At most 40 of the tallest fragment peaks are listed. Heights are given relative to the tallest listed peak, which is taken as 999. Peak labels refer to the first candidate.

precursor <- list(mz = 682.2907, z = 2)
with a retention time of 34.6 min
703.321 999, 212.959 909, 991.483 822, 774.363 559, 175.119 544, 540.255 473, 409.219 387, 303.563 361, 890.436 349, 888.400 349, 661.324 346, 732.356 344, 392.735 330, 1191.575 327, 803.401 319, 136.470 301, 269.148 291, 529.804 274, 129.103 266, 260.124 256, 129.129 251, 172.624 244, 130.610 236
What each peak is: a2 129.103, y1 175.119, y3 409.219, y4 540.255, y5 703.321, y6 774.363, y7 888.400
Proposed peptide: VGDGM[+15.9949]NAYMAYR
Reliability: 99%
Mods: oxidation on M5
Formula: C57H86N16O19S2
Monoisotopic mass: 1362.5697 Da
Share of listed intensity explained: 38%
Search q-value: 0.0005
Protein: Sorting nexin-2 (SNX2, Q2TBW7)
Location: 152-163
Observed mass: 1362.567 Da
Residues whose order the peaks leave open: V1-M5, A10-Y11
Likely co-fragmented peptide: TASLTSAASIDGNR/2 at m/z 682.34, with b3 260.124, y6 661.324, y8 803.401, y9 890.436, y10 991.483

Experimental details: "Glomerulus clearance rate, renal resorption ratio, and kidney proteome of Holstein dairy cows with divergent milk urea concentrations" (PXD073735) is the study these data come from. Species of origin: Bos taurus. Experimental condition: strain: German Holstein; material: kidney cortex and medulla; medium: total mixed ration, 15% crude protein. Proteolysis: trypsin. MS/MS acquired on Q Exactive HF.